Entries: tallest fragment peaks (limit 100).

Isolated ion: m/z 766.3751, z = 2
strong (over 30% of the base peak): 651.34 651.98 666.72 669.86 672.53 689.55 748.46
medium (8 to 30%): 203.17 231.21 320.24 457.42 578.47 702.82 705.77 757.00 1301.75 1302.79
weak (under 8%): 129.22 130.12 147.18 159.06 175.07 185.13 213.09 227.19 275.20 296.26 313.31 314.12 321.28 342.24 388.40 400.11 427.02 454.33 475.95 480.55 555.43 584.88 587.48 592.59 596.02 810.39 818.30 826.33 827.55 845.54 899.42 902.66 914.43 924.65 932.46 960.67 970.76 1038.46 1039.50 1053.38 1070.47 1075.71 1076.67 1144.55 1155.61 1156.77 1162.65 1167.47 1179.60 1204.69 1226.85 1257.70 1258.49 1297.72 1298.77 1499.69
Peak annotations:
  147.18 y(1) +K
  275.20 y(2) +K
  388.40 y(3) +L
  845.54 y(7)
  960.67 y(8) +D
  1075.71 y(9) +D
  1204.69 y(10) +E
  1301.75 y(11) +P
  651.34 y(11)(2+)
  231.21 b(2) +TE
  457.42 b(4) +PE
  1144.55 b(10)
  1257.70 b(11) +L
  129.22 y(1)-H2O
  827.55 y(7)-H2O
  213.09 b(2)-H2O
  203.17 a(2)
  757.00 precursor-H2O(2+)
  1076.67 y(9) 13C
  1302.79 y(11) 13C
Suggested sequence: TEPEDDEAEKLKK
Match confidence: 99%
Elemental formula: C64H106N16O27
Calculated mass: 1530.7413 Da
Share of listed intensity explained: 33%
Cleavages seen: 8 of 12
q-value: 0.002
Residues whose order the peaks leave open: T1-E2, E7-K10

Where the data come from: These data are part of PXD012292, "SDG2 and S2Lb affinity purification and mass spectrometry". Material from Arabidopsis thaliana was analysed. Digestion was done with trypsin. Source instrument: Orbitrap Fusion. The fragment scans are low resolution (about ±0.5 m/z).